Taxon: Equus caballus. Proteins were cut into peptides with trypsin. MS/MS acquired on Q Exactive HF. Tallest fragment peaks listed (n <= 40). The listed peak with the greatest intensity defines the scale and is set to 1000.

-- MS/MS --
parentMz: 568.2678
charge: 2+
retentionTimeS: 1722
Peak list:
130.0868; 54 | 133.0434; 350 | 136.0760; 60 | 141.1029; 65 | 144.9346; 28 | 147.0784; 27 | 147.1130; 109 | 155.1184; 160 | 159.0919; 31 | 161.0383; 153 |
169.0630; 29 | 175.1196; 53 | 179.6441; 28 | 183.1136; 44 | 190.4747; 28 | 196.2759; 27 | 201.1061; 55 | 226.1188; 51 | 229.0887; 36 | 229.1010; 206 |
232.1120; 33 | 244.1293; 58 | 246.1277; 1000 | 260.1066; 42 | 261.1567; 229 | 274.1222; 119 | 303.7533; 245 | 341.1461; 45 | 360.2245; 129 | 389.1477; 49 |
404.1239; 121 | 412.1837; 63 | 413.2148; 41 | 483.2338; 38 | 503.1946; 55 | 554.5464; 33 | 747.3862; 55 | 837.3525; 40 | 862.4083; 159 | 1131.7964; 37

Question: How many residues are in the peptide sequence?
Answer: The peptide is 10 residues long.

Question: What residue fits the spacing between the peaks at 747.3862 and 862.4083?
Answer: The observed gap, 115.0221, agrees with the residue mass of aspartate (D), 115.0269.

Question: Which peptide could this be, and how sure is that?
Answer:
1. C(cam)LDGAC(cam)VVNK	99%

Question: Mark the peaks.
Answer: [(246.1277, "a2"), (133.0434, "a1"), (261.1567, "y2"), (862.4083, "y8"), (360.2245, "y3"), (404.1239, "int DGAC(cam)"), (274.1222, "b2"), (147.1130, "y1"), (244.1293, "y2-NH3"), (747.3862, "y7"), (130.0868, "y1-NH3"), (389.1477, "b3"), (260.1066, "int C(cam)V"), (232.1120, "int C(cam)V-CO")]

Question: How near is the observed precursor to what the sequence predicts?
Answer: Theory gives m/z 568.2654; the error is then +4.3 ppm.